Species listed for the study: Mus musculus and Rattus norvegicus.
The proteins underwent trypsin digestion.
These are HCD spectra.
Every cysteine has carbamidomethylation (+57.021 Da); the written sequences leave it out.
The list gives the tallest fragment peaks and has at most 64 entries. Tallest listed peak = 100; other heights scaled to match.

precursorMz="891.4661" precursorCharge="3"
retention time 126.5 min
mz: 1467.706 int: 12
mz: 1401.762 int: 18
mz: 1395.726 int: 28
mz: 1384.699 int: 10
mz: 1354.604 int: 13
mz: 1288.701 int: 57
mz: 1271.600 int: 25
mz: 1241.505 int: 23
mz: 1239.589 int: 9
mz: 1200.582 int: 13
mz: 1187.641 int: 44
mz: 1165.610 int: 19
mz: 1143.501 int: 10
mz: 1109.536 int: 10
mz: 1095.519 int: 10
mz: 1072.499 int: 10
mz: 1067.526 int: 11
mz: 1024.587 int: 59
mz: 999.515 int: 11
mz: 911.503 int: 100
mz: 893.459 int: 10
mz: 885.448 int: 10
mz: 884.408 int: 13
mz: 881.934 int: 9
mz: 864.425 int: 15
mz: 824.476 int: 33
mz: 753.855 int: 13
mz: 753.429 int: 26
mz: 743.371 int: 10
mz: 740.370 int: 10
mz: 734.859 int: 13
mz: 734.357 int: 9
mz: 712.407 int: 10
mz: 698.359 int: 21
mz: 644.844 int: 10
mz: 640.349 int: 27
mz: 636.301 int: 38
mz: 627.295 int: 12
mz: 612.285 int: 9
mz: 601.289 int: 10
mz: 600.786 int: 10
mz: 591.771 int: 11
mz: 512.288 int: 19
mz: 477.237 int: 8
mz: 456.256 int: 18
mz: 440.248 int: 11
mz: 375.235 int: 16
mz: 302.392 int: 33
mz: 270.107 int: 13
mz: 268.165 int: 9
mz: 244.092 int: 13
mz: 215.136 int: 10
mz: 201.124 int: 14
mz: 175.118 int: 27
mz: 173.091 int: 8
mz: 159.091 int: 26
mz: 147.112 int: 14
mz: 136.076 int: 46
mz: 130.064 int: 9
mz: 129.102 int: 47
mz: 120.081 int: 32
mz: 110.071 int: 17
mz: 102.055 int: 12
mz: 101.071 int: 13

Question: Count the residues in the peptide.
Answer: 24 residues in total.

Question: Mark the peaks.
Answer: 911.503 (y8), 1024.587 (y9), 1288.701 (y11), 136.076 (imm. Y), 1187.641 (y10), 636.301 (b12(2+)), 824.476 (y7), 175.118 (y1), 640.349 (y5), 159.091 (imm. W), 753.429 (y6), 1271.600 (b12), 512.288 (y4), 1401.762 (y12), 456.256 (y8(2+)), 110.071 (imm. H), 375.235 (y3), 201.124 (int(LS)), 734.859 (b14-NH3(2+)), 101.071 (imm. Q), 884.408 (b8), 1200.582 (b11), 627.295 (b12-H2O(2+)), 1467.706 (b14-H2O), 440.248 (b4), 591.771 (b11-H2O(2+)), 1072.499 (b10), 743.371 (b14(2+)), 740.370 (b6), 885.448 (prec-H2O(3+)), 644.844 (y11(2+)), 601.289 (b11(2+) isotope), 215.136 (int(LT)), 600.786 (b11(2+)), 1384.699 (b13), 734.357 (b14-H2O(2+)), 612.285 (int(PDVNW))

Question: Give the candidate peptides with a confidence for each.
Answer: KPDVNWGSSTQALTYLSALQHSIR
Estimated confidence: very high

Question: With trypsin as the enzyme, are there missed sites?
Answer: Missed cleavages: none.

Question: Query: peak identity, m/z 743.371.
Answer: mz=743.371; ion=b14(2+); description=the first 14 residues (KPDVNWGSSTQALT), charge 2+

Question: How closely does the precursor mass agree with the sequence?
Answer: The calculated m/z equals 891.4645; accordingly, the error equals +1.7 ppm.